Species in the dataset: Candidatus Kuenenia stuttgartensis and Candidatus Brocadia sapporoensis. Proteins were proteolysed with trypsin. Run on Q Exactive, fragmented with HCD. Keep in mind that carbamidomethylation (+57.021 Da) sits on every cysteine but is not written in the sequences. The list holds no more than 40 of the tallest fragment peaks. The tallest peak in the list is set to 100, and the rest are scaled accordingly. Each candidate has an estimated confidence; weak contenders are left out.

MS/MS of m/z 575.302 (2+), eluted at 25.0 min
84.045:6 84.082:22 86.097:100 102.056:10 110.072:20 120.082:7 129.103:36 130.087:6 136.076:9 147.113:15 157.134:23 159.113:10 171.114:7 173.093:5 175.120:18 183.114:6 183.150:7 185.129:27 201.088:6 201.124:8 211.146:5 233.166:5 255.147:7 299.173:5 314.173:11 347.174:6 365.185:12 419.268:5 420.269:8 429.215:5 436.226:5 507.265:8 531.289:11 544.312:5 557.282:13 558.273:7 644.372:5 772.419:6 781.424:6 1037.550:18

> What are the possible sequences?
LAEVETAAAM(ox)K (0.90)

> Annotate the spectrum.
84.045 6 Imm-E-H2O
84.082 22 Imm-K-NH3
86.097 100 Imm-L/I
102.056 10 Imm-E
110.072 20 ?
120.082 7 ?
129.103 36 y1-H2O
130.087 6 y1-NH3
136.076 9 ?
147.113 15 y1
157.134 23 a2
159.113 10 ?
171.114 7 ?
173.093 5 int TA
175.120 18 ?
183.114 6 ?
183.150 7 ?
185.129 27 b2
201.088 6 int AE
201.124 8 ?
211.146 5 ?
233.166 5 ?
255.147 7 ?
299.173 5 ?
314.173 11 b3
347.174 6 y3-H2O
365.185 12 y3
419.268 5 ?
420.269 8 ?
429.215 5 ?
436.226 5 y4
507.265 8 y5
531.289 11 ?
544.312 5 y6-CH4SO
557.282 13 ?
558.273 7 ?
644.372 5 ?
772.419 6 y8-CH4SO
781.424 6 ?
1037.550 18 ?

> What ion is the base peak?
Identity of m/z 86.097: Imm-L/I - the immonium ion of leucine or isoleucine.

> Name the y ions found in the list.
y1, y3, y4 and y5.

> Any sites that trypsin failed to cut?
No missed sites.

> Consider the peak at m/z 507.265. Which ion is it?
m/z 507.265 is due to y5, that is, the last 5 residues (AAAMK), charge 1+.